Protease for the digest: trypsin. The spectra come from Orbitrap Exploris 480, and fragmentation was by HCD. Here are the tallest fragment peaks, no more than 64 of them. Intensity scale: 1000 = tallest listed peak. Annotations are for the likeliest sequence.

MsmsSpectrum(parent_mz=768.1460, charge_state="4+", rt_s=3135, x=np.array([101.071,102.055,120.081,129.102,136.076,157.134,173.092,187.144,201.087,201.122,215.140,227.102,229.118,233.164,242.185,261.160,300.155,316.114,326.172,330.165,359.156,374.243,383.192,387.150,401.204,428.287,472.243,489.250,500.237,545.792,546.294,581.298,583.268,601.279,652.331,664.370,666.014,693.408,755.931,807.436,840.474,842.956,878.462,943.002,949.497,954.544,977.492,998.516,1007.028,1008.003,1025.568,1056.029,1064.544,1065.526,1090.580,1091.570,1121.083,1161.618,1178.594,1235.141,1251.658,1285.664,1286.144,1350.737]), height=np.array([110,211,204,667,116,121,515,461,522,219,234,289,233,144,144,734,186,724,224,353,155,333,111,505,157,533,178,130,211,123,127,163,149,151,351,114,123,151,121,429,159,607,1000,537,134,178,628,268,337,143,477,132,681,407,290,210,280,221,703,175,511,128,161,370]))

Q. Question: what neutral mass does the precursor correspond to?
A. 3068.555 Da, obtained as 4 × (m/z − 1.00728).

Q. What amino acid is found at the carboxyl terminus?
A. Lysine (K)

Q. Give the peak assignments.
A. 101.071 imm Q, 102.055 imm E, 120.081 imm F, 129.102 y1-H2O, 173.092 a2, 187.144 internal LT-CO, 201.087 b2, 201.122 internal LD-CO, 215.140 internal LT, 229.118 internal LD, 233.164 internal LF-CO, 242.185 y2-H2O, 261.160 internal LF, 300.155 internal DAL, 316.114 b3, 330.165 internal TLD, 359.156 a4, 387.150 b4, 401.204 internal DALT, 428.287 y4, 472.243 a5, 500.237 b5, 583.268 b6-H2O, 601.279 b6, 693.408 y6, 755.931 y13(2+), 807.436 y14(2+), 840.474 y7, 842.956 y15(2+), 878.462 y16(2+), 943.002 y17(2+), 998.516 y18-NH3(2+), 1007.028 y18(2+), 1056.029 y19-NH3(2+), 1064.544 y19(2+), 1121.083 y20(2+), 1178.594 y21(2+), 1235.141 y22(2+), 1285.664 y23(2+)

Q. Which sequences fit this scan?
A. AEDALTLDLDQEAACALMNKLFHQPALK, probability 0.90